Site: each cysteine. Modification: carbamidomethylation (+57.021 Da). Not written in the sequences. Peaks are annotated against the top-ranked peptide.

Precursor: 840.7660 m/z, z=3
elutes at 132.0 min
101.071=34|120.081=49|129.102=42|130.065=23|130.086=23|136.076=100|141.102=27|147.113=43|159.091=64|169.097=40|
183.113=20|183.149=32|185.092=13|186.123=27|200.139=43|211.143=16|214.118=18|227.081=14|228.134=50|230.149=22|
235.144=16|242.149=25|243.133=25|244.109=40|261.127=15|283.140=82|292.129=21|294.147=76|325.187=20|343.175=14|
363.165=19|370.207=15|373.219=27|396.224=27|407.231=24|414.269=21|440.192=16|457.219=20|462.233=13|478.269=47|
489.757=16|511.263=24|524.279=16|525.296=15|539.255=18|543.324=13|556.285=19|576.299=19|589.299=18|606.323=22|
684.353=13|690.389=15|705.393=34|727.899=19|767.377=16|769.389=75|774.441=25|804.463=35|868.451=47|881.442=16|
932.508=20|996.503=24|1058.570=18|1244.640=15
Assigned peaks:
y1 +K	147.113
y2 +M(ox)	294.147
y3 +I	407.231
y4 +A	478.269
y5 +Q	606.323
y6 +Y	769.389
y7 +V	868.451
y8 +Q	996.503
b2 +WG	244.109
b3 +V	343.175
b4 +N	457.219
b5 +V	556.285
b6 +Q	684.353
y1-H2O	129.102
y1-NH3	130.086
y2-CH4SO	230.149
y4-CH4SO	414.269
y5-NH3	589.299
y6-CH4SO	705.393
y7-CH4SO	804.463
b4-NH3	440.192
b5-NH3	539.255
b7-H2O	767.377
b8-NH3	881.442
PA-CO internal	141.102
PA internal	169.097
SP internal	185.092
VN-CO internal	186.123
VQ-CO internal	200.139
VN internal	214.118
VQ internal	228.134
LQ internal	242.149
IM(ox) internal	261.127
PAN internal	283.140
YQ internal	292.129
YQA internal	363.165
GVNV internal	370.207
PANL internal	396.224
VYQA internal	462.233
PANLQ internal	524.279
Imm-Q	101.071
Imm-Y	136.076
Imm-W	159.091
Proposed peptide: WGVNVQTLSGSPANLQVYQAIM(ox)K
Assignment confidence: confident
Modified residues: oxidation on M22
Elemental formula: C112H178N30O34S
Theoretical neutral mass: 2519.2842 Da
Mass error: -3.2 ppm
Stretches of unproven order: W1-G2, T7-L15

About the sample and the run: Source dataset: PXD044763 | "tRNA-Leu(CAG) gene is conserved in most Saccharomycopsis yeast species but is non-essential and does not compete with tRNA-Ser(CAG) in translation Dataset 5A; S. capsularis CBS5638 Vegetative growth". The specimen is from Saccharomycopsis capsularis. Sample conditions: strain: CBS5638; material: cells; time: 3 days (vegetative growth); medium: YPD agar. The enzyme used for digestion was trypsin. Instrument = Q Exactive; fragmentation = HCD.